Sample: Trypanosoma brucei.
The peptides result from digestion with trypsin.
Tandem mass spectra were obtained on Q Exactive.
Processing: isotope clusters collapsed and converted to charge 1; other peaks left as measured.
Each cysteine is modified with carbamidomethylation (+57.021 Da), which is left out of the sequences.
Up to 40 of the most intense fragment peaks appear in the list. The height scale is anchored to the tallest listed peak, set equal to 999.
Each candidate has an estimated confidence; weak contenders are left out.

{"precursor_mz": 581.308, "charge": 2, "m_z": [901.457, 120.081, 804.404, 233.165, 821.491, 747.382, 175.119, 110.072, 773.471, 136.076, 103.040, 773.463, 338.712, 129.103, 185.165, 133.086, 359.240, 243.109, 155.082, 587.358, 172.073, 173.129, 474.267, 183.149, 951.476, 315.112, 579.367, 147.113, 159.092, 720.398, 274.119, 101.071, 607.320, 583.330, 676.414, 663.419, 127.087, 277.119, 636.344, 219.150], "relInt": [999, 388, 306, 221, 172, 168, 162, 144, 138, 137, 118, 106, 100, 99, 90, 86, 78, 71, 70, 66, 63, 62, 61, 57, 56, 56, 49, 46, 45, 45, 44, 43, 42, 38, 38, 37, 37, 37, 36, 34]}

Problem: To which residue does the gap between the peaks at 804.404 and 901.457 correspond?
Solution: The spacing of 97.053 matches proline (P), whose residue mass is 97.053.

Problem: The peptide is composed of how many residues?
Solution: Residues: 10.

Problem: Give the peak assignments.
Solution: y1 (175.119) | y3 (359.240) | y4 (474.267) | y5 (587.358) | y6 (747.382) | y7 (804.404) | y8 (901.457) | a2 (233.165) | int PG-CO (127.087) | int PG (155.082) | int PGC (315.112) | immonium F (120.081)

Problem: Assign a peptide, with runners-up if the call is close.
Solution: FLPGCLDAIR
Reliability: almost certain, 99%
Lower-ranked matches: -

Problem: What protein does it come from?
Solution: inorganic diphosphatase (Tb11.02.4910, Q384W5), residues 353 to 362; the same sequence is also encoded elsewhere (other genes: 1).

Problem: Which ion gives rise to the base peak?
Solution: That peak, m/z 901.457, is y8: the last 8 residues (PGCLDAIR), charge 1+.

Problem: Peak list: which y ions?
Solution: y1, y3, y4, y5, y6, y7 and y8.